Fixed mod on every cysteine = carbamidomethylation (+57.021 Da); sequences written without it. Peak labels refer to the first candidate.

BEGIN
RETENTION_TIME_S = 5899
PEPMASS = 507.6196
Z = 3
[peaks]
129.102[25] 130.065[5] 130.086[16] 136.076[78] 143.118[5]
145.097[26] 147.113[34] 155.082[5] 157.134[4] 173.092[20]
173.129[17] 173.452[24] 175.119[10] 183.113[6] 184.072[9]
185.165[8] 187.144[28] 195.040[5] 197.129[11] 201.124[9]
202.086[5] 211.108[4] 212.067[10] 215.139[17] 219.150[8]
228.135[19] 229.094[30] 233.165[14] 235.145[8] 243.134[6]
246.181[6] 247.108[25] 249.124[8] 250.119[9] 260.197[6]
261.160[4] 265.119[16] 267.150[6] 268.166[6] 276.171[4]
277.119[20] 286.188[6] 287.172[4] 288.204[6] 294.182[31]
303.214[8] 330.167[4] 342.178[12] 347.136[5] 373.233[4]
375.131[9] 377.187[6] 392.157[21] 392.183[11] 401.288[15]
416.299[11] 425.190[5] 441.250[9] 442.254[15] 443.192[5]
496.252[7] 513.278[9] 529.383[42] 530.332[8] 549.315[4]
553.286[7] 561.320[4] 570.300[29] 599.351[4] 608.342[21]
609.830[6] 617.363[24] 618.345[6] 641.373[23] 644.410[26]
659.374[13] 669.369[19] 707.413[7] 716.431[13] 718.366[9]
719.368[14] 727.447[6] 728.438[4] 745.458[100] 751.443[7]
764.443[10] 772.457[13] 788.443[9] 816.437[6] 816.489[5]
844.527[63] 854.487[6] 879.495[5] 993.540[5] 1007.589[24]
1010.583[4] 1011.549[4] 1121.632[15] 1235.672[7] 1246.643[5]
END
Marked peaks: y1 +K at 147.113 | y2 +R at 303.214 | y3 +L at 416.299 | y4 +L at 529.383 | y5 +D at 644.410 | y6 +T at 745.458 | y6(2+) at 373.233 | y7 +V at 844.527 | y8 +Y at 1007.589 | y9 +N at 1121.632 | y9(2+) at 561.320 | y10 +N at 1235.672 | y10(2+) at 618.345 | b2 +AT at 173.092 | y1-H2O at 129.102 | y1-NH3 at 130.086 | y2-NH3 at 286.188 | y6-H2O at 727.447 | y6-NH3 at 728.438 | y10-NH3(2+) at 609.830 | b2-H2O at 155.082 | b3-H2O at 268.166 | b5-H2O at 496.252 | a2 at 145.097 | internal TDL at 330.167 | internal INN at 342.178 | internal NNY at 392.157 | imm Y at 136.076
Putative IDs: {"ATINNYVTDLLRK": "very high"}
Modifications: none; Formula: C67H113N19O21; Matched intensity: 43%; Bonds covered: 11 of 12; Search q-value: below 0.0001; Neutral mass: 1519.837 Da; Residues the ladder does not order: A1-T2
Further peaks fit a co-eluting peptide: ELLEELIR (2+), giving y1 at 175.119 | b2 at 243.134 | y2 at 288.204 | y3 at 401.288 | y4 at 530.332 | y5 at 659.374 | y6 at 772.457

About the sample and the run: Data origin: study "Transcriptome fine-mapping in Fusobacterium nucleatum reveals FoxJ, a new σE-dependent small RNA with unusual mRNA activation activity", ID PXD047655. The sample is from Fusobacterium nucleatum subsp. nucleatum ATCC 23726. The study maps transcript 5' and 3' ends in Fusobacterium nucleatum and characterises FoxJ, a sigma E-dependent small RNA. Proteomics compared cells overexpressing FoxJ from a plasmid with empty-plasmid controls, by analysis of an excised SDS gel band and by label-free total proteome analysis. Recorded for this sample: strain: ATCC 23726; material: cells; genome: NZ_CP028109.1. The protease used was trypsin. Spectra from Orbitrap Fusion, fragmentation method HCD.